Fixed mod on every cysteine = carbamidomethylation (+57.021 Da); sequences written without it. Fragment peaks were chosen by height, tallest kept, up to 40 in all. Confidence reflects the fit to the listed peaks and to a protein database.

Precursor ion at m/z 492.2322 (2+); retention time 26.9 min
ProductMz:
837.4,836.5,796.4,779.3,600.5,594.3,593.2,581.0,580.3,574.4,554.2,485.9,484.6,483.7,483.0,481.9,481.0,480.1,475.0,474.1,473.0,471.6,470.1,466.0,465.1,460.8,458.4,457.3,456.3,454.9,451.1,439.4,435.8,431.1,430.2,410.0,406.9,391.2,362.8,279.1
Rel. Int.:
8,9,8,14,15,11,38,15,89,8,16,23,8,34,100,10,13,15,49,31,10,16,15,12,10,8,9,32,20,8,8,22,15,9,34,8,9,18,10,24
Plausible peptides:
1. FGGEYPASR (0.95)
Modifications: none; Calculated mass: 982.4508 Da; Precursor mass error: -1.0 ppm; Share of listed intensity explained: 31%; Cleavages seen: 4 of 8; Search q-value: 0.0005; Order not shown by the fragments: G3-E4, P6-R9
Peak identities: 430.2 -> y4 | 593.2 -> y5 | 779.3 -> y7 | 836.5 -> y8 | 391.2 -> b4 | 554.2 -> b5 | 483.0 -> precursor-H2O²⁺ | 431.1 -> y4 13C | 594.3 -> y5 13C

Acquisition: Protein digestion was performed with trypsin. Fragmentation was carried out by CID. Fragment m/z values are accurate only to about 0.5.